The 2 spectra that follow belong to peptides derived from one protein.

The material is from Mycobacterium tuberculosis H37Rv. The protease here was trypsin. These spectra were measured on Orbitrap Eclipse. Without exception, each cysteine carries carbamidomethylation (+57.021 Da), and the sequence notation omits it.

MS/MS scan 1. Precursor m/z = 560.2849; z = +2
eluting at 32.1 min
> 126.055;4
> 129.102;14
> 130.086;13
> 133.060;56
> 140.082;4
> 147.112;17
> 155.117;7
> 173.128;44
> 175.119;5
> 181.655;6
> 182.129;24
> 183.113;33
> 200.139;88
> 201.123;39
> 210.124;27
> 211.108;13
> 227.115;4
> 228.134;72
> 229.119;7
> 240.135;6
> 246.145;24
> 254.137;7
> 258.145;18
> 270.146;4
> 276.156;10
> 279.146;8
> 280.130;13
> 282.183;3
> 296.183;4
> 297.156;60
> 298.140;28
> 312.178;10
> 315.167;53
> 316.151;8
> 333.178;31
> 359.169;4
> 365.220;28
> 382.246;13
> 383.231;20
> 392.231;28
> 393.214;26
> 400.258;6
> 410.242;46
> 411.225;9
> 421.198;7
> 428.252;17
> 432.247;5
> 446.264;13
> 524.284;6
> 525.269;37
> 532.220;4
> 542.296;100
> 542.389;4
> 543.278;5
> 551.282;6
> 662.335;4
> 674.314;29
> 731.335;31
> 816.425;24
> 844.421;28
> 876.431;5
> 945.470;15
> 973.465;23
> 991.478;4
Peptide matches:
- SRDVTDGLEK	almost certain
Assignments: {"y1-H2O": 129.102, "y1-NH3": 130.086, "y1": 147.112, "b2-NH3": 227.115, "y2-H2O": 258.145, "y2": 276.156, "b3": 359.169, "y4-H2O": 428.252, "y4": 446.264, "y5-H2O": 543.278, "p-H2O++": 551.282, "y6": 662.335, "b6": 674.314, "b7": 731.335, "a8": 816.425, "b8": 844.421, "y8": 876.431, "a9": 945.470, "b9": 973.465}

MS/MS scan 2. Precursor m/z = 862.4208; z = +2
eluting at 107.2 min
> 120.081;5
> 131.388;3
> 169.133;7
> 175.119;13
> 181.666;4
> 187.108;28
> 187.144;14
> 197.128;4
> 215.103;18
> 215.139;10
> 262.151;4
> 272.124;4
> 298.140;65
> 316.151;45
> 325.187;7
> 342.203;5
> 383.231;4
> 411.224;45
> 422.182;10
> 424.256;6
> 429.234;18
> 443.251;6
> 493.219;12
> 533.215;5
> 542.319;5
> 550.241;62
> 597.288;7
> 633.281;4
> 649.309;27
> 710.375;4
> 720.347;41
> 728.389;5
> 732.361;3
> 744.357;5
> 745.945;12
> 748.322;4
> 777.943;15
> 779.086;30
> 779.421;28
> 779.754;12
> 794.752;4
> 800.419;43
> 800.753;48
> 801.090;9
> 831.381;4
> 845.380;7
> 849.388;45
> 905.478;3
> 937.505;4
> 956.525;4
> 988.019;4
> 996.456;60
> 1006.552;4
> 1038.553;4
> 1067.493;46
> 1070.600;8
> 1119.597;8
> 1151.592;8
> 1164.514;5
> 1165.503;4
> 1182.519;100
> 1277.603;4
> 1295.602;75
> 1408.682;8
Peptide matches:
- DVTIIDAFEAVGACSR	almost certain
Assignments: {"immonium F": 120.081, "y1": 175.119, "a2": 187.108, "internal TI-CO": 187.144, "internal TI-H2O": 197.128, "b2": 215.103, "internal TI": 215.139, "y2": 262.151, "b3-H2O": 298.140, "b3": 316.151, "internal IID": 342.203, "b4-H2O": 411.224, "y3": 422.182, "b4": 429.234, "internal TIID": 443.251, "y4": 493.219, "y5-NH3": 533.215, "b5": 542.319, "y5": 550.241, "y6": 649.309, "b7-H2O": 710.375, "y7": 720.347, "b7": 728.389, "y8-H2O": 831.381, "y8": 849.388, "y9": 996.456, "y10": 1067.493, "y11-H2O": 1164.514, "y11-NH3": 1165.503, "y11": 1182.519, "y12-H2O": 1277.603, "y12": 1295.602, "y13": 1408.682}

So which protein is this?
Dihydroxy-acid dehydratase (ilvD, P9WKJ5).

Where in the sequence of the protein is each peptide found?
SRDVTDGLEK (21-30), DVTIIDAFEAVGACSR (177-192).

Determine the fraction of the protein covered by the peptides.
26 of 575 residues covered (5%).